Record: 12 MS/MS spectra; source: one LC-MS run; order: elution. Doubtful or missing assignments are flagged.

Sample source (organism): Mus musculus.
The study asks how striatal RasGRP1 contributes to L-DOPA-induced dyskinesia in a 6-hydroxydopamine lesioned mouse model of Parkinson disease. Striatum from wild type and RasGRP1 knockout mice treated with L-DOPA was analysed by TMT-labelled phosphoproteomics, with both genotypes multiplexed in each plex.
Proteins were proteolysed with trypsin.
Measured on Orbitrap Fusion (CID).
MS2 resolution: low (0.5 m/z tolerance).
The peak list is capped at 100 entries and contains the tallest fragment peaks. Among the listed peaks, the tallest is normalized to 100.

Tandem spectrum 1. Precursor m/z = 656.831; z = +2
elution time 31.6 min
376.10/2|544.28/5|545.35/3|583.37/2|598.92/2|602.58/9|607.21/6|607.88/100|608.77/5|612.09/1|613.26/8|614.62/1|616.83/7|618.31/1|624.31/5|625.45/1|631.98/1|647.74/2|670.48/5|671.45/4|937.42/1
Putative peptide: (tmt)-EQGS(ph)PEK(tmt)
ID confidence: about even
Also possible: (tmt)-GQES(ph)PEK(tmt) (less likely)
Another sequence also explains some of the peaks.
Matched peaks, assuming the first: y3 +PEK(tmt) 602.58 | b3 +(tmt)-EQG 544.28 | b4-98 613.26 | prec-98(2+) 607.88 | prec-18(2+) 647.74

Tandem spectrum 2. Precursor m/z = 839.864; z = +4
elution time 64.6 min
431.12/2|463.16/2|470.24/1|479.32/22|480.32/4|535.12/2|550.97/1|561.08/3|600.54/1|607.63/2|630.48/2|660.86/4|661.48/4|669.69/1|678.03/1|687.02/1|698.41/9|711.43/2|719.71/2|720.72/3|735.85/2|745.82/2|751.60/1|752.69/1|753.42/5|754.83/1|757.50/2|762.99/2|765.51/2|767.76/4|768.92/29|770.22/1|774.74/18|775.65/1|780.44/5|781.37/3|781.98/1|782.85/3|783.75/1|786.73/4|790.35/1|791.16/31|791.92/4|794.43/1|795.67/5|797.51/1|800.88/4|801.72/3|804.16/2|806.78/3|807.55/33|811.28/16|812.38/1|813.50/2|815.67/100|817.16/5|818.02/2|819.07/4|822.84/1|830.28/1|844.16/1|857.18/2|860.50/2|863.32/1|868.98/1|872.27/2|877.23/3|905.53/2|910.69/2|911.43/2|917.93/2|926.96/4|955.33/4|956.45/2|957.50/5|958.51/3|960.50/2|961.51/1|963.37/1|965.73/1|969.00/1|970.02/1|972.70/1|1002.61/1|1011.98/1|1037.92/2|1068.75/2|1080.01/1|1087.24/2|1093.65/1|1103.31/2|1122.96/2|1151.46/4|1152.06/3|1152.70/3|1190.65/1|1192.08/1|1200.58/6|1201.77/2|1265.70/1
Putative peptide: (tmt)-DTDS(ph)TGS(ph)PDRDGMQPSPHEPPYHSK(tmt)
ID confidence: about even
Also possible: (tmt)-DTDST(ph)GS(ph)PDRDGMQPSPHEPPYHSK(tmt) (less likely); (tmt)-DT(ph)DSTGS(ph)PDRDGMQPSPHEPPYHSK(tmt) (less likely); (tmt)-DTDS(ph)T(ph)GSPDRDGMQPSPHEPPYHSK(tmt) (less likely)
These differ only in where the modification sits.
Matched peaks, assuming the first: y2 +SK(tmt) 463.16 | y6 957.50 | y6(2+) 479.32 | y9(2+) +PHE 660.86 | y12(2+) +QPS 817.16 | y16(3+) 698.41 | b5-18 811.28 | b7-98 955.33 | b18-98(2+) 1087.24 | b19-98(2+) 1151.46 | b11(2+) or y18(3+) 768.92 | prec-98(4+) 815.67 | b5-18 iso1 812.38 | b7-98 iso1 956.45 | y6 iso1 958.51

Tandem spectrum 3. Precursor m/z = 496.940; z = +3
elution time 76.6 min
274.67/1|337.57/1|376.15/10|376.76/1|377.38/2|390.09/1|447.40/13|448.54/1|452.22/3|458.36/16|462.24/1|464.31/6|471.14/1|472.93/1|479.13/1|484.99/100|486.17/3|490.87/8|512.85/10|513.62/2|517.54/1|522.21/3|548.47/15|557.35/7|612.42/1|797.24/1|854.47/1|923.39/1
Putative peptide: (tmt)-TIS(ph)VSGSTAK(tmt)
ID confidence: about even
Also possible: (tmt)-T(ph)ISVSGSTAK(tmt) (less likely); (tmt)-TISVS(ph)GSTAK(tmt) (less likely)
These differ only in where the modification sits.
Matched peaks, assuming the first: y1 +K(tmt) 376.15 | y2 +A 447.40 | y3 +T 548.47 | b6 854.47 | b8(2+) +ST 522.21 | b9(2+) +A 557.35 | b8-18(2+) 512.85 | y2 iso1 448.54

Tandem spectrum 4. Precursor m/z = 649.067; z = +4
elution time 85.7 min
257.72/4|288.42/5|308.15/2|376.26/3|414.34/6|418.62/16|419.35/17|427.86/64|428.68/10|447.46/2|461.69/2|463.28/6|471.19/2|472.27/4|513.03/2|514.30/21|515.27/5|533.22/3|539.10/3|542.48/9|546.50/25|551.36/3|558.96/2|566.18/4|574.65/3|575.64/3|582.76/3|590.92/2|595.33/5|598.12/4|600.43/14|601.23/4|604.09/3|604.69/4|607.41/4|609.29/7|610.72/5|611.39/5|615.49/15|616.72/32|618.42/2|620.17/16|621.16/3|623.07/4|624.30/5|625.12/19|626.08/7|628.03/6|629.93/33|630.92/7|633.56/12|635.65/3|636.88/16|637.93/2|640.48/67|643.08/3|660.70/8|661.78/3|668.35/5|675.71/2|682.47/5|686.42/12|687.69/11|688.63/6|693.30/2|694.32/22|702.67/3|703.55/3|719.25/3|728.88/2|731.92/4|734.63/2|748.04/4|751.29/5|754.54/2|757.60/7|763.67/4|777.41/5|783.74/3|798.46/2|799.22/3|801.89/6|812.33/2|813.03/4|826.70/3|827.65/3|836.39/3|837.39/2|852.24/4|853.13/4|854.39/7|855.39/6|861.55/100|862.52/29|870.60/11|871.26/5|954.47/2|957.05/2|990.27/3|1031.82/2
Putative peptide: (tmt)-GNK(tmt)S(ph)PS(ph)PPPDGSPAATPEIR
ID confidence: almost certain
Matched peaks: y4 514.30 | y5 +T 615.49 | y6 +A 686.42 | y8(2+) +PA 427.86 | b12(2+) 870.60 | b6-98(2+) 546.50 | b12-18(2+) 861.55 | y4 iso1 515.27

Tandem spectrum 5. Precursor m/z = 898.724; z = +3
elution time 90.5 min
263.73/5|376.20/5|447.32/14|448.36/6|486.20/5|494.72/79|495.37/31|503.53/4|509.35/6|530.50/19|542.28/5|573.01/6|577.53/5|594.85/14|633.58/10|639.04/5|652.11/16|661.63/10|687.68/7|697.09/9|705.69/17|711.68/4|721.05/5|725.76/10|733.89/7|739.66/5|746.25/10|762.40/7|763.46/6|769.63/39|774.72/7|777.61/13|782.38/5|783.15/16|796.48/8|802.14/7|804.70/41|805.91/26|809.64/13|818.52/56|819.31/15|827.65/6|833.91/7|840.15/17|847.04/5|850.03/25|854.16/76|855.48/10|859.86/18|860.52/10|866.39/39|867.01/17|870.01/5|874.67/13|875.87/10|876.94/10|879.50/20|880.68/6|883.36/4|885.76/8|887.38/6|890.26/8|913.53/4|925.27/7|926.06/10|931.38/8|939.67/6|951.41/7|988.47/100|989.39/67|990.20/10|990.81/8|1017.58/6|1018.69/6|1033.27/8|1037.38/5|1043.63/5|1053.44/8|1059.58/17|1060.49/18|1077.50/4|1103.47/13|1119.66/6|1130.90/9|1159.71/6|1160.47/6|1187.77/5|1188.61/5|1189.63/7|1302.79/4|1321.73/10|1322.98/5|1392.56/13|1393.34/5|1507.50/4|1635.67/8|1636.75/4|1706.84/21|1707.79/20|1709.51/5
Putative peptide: (tmt)-AGEAS(ph)AES(ph)TGAADGAAPEEGEAK(tmt)
ID confidence: more likely than not
Also possible: (tmt)-AGEAS(ph)AEST(ph)GAADGAAPEEGEAK(tmt) (less likely)
These differ only in where the modification sits.
Matched peaks, assuming the first: y1 +K(tmt) 376.20 | y2 +A 447.32 | y4 +GE 633.58 | y5 +E 762.40 | y7 +PE 988.47 | y7(2+) 494.72 | y8 +A 1059.58 | y8(2+) 530.50 | y10 +GA 1187.77 | y11 +D 1302.79 | y11(2+) 652.11 | y15(2+) 802.14 | y16(2+) +S(ph) 885.76 | b6 796.48 | b7 +E 925.27 | b11 1321.73 | b11(2+) 661.63 | b12 +A 1392.56 | b12(2+) 697.09 | b13 +D 1507.50 | b14(2+) +G 783.15 | b15 +A 1635.67 | b15(2+) 818.52 | b16 +A 1706.84 | b16(2+) 854.16 | b13-98(2+) 705.69 | b14-98(2+) 733.89 | b15-98(2+) 769.63 | b16-98(2+) 804.70 | prec-98(3+) 866.39 | y7 iso1 989.39 | b15 iso1 1636.75 | b16 iso1 1707.79

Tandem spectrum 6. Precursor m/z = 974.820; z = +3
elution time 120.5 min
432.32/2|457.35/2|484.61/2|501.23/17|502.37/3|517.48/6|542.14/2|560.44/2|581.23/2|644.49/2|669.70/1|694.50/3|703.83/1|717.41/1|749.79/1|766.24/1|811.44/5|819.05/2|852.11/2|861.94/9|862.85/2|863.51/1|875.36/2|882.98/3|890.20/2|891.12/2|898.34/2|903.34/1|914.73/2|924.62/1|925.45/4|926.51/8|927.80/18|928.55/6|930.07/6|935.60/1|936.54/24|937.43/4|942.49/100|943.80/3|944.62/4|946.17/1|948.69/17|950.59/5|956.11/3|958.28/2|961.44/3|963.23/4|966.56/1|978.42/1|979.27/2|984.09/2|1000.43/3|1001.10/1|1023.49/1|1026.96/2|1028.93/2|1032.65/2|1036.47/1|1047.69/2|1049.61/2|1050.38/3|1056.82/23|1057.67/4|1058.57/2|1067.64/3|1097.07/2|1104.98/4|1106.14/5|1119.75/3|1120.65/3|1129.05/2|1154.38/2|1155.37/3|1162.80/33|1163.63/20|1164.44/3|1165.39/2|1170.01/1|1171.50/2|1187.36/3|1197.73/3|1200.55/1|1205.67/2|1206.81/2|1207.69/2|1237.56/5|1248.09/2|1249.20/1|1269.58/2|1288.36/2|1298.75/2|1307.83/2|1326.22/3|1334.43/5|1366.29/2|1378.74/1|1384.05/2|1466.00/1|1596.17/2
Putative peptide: (tmt)-TTS(ph)PDLFESQSLTSASSK(tmt)PSSAR
ID confidence: highly likely
Matched peaks: y7 961.44 | y9 +AS 1119.75 | y15(2+) 861.94 | y16(2+) +E 926.51 | y18(2+) +LF 1056.82 | y20(2+) +PD 1162.80 | b5 811.44 | y7-17 944.62 | b3-98 501.23 | prec-98(3+) 942.49 | b3-98 iso1 502.37 | y9 iso1 1120.65

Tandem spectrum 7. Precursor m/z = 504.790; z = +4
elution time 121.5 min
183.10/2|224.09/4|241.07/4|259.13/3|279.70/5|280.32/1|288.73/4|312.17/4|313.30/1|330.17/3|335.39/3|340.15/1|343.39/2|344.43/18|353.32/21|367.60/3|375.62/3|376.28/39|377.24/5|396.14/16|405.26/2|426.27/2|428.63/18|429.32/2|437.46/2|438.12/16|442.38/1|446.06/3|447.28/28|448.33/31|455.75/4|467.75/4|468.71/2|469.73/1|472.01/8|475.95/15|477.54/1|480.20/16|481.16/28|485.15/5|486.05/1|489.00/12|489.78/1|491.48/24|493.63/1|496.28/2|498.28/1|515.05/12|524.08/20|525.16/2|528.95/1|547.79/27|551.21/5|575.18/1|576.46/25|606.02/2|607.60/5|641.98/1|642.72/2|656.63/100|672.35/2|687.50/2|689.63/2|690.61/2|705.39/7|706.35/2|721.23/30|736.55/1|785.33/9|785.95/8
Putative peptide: (tmt)-ISK(tmt)FS(ph)PIEEAK(tmt)
ID confidence: highly likely
Matched peaks: y1 +K(tmt) 376.28 | y2 +A 447.28 | y3 +E 576.46 | y3(2+) 288.73 | y4 +E 705.39 | y4(2+) 353.32 | b1 +(tmt)-I 343.39 | b7(2+) 656.63 | b8(2+) +E 721.23 | y2-18 429.32 | b7-98(2+) 607.60 | y1 iso1 377.24 | y4 iso1 706.35

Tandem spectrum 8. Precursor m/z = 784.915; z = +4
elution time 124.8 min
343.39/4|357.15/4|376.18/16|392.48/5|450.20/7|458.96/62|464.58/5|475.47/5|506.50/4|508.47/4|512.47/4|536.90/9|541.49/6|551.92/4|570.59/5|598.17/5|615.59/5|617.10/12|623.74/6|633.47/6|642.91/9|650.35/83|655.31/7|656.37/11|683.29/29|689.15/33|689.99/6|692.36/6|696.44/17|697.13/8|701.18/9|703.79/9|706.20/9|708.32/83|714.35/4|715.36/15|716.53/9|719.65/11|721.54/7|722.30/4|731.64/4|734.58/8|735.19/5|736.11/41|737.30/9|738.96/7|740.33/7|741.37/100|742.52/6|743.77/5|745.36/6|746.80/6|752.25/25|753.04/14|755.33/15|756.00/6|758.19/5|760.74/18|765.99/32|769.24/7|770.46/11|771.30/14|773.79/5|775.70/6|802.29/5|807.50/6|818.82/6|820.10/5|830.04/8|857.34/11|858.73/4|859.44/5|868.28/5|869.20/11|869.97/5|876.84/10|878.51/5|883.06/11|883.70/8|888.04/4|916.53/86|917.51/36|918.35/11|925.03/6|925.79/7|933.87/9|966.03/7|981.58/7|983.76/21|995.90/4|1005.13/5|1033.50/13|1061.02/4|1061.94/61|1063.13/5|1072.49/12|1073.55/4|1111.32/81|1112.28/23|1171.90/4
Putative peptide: (tmt)-AST(ph)PK(tmt)EQDLEGATVVGVPGEEQK(tmt)
ID confidence: more likely than not
Also possible: (tmt)-AS(ph)TPK(tmt)EQDLEGATVVGVPGEEQK(tmt) (less likely)
These differ only in where the modification sits.
Matched peaks, assuming the first: y1 +K(tmt) 376.18 | y6 916.53 | y6(2+) 458.96 | y8 +GV 1072.49 | y8(2+) 536.90 | b12(2+) 883.70 | b13(2+) +T 933.87 | b15(2+) +VV 1033.50 | b17(2+) +GV 1111.32 | b10-98(2+) 770.46 | b16(2+) or b17-98(2+) 1061.94 | prec-98(4+) 760.74 | y6 iso1 917.51 | y8 iso1 1073.55

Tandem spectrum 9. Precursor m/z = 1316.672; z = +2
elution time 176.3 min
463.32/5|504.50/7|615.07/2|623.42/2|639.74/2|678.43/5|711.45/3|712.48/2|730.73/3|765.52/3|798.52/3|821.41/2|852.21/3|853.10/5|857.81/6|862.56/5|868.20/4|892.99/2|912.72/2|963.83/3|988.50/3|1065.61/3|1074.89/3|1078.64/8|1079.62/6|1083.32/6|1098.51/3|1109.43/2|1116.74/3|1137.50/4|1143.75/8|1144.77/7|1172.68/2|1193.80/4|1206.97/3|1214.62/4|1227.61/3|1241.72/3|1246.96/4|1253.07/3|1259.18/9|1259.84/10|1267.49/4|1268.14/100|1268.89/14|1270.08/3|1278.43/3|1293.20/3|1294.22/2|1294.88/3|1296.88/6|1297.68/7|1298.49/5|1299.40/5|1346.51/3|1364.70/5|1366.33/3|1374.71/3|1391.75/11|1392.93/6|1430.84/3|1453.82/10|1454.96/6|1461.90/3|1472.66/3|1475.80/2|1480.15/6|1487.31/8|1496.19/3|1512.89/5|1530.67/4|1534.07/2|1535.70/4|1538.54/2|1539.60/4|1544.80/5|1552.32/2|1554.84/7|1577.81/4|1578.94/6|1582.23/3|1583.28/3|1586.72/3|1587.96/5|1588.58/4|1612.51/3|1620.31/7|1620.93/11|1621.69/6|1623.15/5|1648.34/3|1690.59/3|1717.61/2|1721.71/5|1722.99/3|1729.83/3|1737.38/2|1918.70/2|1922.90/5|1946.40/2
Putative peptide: (tmt)-LPTAVSLYS(ph)PTDEQSVMQK(tmt)
ID confidence: highly likely
Matched peaks: y2 +QK(tmt) 504.50 | y5 +SVM 821.41 | y7 +EQ 1078.64 | y8 +D 1193.80 | y10 +PT 1391.75 | y12 +YS(ph) 1721.71 | b5 711.45 | b6 +S 798.52 | b8 +LY 1074.89 | b9 +S(ph) 1241.72 | b12 +PTD 1554.84 | y10-17 1374.71 | y15-98 1922.90 | b9-98 1143.75 | prec-98(2+) 1268.14 | y7 iso1 1079.62 | b9-98 iso1 1144.77 | y10 iso1 1392.93

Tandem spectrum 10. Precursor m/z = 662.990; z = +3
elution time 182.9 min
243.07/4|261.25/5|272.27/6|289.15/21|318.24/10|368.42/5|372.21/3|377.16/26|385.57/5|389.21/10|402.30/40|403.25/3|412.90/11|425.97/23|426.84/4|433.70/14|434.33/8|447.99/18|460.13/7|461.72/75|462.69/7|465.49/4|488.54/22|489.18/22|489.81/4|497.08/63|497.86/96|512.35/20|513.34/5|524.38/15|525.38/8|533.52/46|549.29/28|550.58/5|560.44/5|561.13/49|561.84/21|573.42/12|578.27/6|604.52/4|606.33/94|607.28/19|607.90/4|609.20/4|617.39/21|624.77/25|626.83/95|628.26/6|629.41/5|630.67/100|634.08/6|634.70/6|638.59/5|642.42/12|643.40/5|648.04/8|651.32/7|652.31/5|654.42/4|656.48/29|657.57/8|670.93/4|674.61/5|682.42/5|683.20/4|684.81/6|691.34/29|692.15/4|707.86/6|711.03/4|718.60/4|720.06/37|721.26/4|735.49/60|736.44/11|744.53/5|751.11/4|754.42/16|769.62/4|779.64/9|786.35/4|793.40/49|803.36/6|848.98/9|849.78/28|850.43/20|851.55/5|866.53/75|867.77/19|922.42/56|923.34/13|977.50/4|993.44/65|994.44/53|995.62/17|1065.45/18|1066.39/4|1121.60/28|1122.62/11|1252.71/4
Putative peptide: (tmt)-TLET(ph)PAAQMEGFLNR
ID confidence: highly likely
Matched peaks: y2 +NR 289.15 | y3 +L 402.30 | y4 +F 549.29 | y5 +G 606.33 | y6 +E 735.49 | y7 +M 866.53 | y7(2+) 433.70 | y8(2+) +Q 497.86 | y9 +A 1065.45 | y9(2+) 533.52 | y11(2+) +PA 617.39 | y12(2+) +T(ph) 707.86 | b3 +(tmt)-TLE 573.42 | b4 +T(ph) 754.42 | b6 +PA 922.42 | b6(2+) 461.72 | b7 +A 993.44 | b8 +Q 1121.60 | b8(2+) 561.13 | b9 +M 1252.71 | b9(2+) 626.83 | b10(2+) +E 691.34 | b11(2+) +G 720.06 | b12(2+) +F 793.40 | b13(2+) +L 849.78 | y9-18(2+) 524.38 | b8-98(2+) 512.35 | b10-98(2+) 642.42 | b11-98(2+) 670.93 | b12-98(2+) 744.53 | prec-98(3+) 630.67 | y3 iso1 403.25 | y5 iso1 607.28 | y6 iso1 736.44 | b6 iso1 923.34 | y9 iso1 1066.39 | b8 iso1 1122.62

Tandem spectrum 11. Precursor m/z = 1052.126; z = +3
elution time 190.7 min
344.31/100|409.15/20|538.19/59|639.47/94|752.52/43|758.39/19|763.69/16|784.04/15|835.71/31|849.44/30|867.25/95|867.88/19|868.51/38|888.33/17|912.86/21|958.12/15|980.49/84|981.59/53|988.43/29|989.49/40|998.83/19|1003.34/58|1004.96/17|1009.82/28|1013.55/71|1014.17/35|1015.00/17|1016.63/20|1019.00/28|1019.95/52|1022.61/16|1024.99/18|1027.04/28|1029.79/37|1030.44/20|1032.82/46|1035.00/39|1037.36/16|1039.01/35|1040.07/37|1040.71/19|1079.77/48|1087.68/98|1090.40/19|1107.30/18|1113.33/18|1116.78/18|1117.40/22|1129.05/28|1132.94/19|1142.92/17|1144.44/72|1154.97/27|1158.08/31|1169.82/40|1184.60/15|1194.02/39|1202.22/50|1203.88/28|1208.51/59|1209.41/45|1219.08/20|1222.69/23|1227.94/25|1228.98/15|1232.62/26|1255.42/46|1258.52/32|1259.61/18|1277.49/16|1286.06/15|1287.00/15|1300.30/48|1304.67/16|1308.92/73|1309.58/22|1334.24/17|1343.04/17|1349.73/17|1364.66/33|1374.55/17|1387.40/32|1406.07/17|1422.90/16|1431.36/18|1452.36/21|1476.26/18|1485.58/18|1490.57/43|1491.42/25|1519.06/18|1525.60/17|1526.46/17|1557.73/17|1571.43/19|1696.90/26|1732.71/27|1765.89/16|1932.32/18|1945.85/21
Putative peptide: (tmt)-NPPPQDY(ph)ESDDESYEVLDLTEYAR
ID confidence: about even
Also possible: (tmt)-NPPPQDYES(ph)DDESYEVLDLTEYAR (about even); (tmt)-NPPPQDYESDDES(ph)YEVLDLTEYAR (less likely)
These differ only in where the modification sits.
Matched peaks, assuming the first: y3 +YAR 409.15 | y4 +E 538.19 | y5 +T 639.47 | y6 +L 752.52 | y7 +D 867.25 | y8 +L 980.49 | y9 +V 1079.77 | y10 +E 1208.51 | y23(2+) 1406.07 | b1 +(tmt)-N 344.31 | b16(2+) 1087.68 | b17(2+) +L 1144.44 | b18(2+) +D 1202.22 | b19(2+) +L 1258.52 | b23(2+) 1490.57 | b21-18(2+) 1364.66 | b20-18(2+) or y21-18(2+) 1300.30 | y21(2+) or b20(2+) 1308.92 | y8 iso1 981.59 | y10 iso1 1209.41

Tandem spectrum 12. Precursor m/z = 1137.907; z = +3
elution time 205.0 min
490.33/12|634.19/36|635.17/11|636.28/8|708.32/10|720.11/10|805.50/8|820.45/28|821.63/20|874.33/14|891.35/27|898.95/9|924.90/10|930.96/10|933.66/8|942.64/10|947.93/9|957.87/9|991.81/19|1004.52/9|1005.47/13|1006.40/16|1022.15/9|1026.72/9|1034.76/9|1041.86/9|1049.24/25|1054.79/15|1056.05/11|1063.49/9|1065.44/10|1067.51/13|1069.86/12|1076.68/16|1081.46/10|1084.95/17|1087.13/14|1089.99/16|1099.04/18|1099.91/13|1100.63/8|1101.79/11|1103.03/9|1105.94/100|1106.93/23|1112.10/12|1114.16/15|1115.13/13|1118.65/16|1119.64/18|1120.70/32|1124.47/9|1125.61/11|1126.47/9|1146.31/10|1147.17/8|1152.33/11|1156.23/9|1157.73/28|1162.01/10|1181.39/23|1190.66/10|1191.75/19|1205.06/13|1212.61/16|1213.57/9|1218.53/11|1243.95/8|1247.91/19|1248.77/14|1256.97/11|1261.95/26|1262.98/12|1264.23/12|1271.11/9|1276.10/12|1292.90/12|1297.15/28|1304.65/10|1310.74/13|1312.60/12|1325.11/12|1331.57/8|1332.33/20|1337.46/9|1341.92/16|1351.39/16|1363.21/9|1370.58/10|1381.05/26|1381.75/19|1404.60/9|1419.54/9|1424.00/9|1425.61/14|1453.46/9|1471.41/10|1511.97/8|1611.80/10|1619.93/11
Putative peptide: (tmt)-SK(tmt)T(ph)DLLNPEEAEDQLADIASVGSPFAR
ID confidence: more likely than not
Also possible: (tmt)-S(ph)K(tmt)TDLLNPEEAEDQLADIASVGSPFAR (less likely)
These differ only in where the modification sits.
Matched peaks, assuming the first: y4 490.33 | y6 +GS 634.19 | y8 +SV 820.45 | y9 +A 891.35 | y10 +I 1004.52 | y11 +D 1119.64 | y12 +A 1190.66 | b7 1310.74 | b12(2+) 933.66 | b9-98(2+) 720.11 | b19-98(2+) 1247.91 | y6 iso1 635.17